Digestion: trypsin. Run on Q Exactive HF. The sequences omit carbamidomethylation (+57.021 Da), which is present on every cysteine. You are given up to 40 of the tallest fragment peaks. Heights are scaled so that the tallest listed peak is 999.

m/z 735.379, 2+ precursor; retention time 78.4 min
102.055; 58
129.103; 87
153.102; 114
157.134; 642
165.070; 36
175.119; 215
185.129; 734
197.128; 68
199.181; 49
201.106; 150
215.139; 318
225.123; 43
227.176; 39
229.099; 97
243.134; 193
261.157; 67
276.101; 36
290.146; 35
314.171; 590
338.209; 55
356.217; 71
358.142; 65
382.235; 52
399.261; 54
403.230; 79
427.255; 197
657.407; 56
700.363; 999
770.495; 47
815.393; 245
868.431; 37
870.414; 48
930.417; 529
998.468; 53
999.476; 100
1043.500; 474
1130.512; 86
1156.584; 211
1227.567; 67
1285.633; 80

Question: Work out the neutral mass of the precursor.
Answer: With 1.00728 as the proton mass, (m/z − 1.00728) × 2 = 1468.743 Da.

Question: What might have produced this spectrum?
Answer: ALELLDDPAELDR
Confidence in the match: 99%

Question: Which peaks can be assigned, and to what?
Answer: 102.055 = immonium E; 157.134 = a(2); 175.119 = y(1); 185.129 = b(2); 199.181 = int. LL-CO; 215.139 = int. LE-CO; 225.123 = int. LE-H2O; 227.176 = int. LL; 243.134 = int. LE; 290.146 = y(2); 314.171 = b(3); 338.209 = int. LEL-H2O; 356.217 = int. LEL; 399.261 = a(4); 403.230 = y(3); 427.255 = b(4); 700.363 = y(6); 815.393 = y(7); 930.417 = y(8); 1043.500 = y(9); 1156.584 = y(10); 1285.633 = y(11)

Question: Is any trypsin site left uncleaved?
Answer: No missed cleavages.